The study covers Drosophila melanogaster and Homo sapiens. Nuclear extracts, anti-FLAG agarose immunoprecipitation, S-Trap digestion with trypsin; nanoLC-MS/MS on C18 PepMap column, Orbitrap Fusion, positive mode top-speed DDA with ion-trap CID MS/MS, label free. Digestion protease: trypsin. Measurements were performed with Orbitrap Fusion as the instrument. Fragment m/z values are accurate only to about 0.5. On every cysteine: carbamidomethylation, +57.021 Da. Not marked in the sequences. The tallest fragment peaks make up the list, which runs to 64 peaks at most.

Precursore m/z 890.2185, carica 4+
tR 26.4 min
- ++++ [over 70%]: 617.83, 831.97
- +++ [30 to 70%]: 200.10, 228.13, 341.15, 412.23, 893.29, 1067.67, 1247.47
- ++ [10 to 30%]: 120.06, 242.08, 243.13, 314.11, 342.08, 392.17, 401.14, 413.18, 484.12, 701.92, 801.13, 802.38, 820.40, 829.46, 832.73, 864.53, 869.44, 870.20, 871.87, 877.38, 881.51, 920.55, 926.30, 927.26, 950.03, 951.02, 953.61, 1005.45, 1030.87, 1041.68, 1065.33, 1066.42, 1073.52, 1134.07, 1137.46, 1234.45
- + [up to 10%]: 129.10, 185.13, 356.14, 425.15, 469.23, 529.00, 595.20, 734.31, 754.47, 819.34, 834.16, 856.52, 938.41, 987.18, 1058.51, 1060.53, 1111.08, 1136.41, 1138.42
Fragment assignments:
y(1)-18 129.10
a(2) or y(2)-18 200.10
b(2) 228.13
b(3) 341.15
y(4) 412.23
b(4) 469.23
y(13)^2+ 734.31
y(22)^3+ 831.97
y(15)^2+ 856.52
b(8) 881.51
y(24)^3+ 893.29
y(16)^2+ or y(9)-18 920.55
y(25)^3+ 926.30
y(9) 938.41
y(26)^3+ 950.03
y(18)^2+ 1005.45
y(19)-18^2+ 1060.53
y(29)^3+ 1073.52
y(20)^2+ 1134.07
y(22)^2+ 1247.47
ID: NLLQNQAVAIPEEQAVKDEEREDSLVNLPPAK
Estimated confidence: 99%
Theoretical neutral mass: 3556.8373 Da
Precursor error: +2.1 ppm
Explained intensity: 44%
Bond coverage: 13 of 31
Order not shown by the fragments: N1-L2, N5-Q6, A9-I10, P11-E12, E13-Q14, A15-K17, D18-E19, E20-D23, S24-L28, P29-K32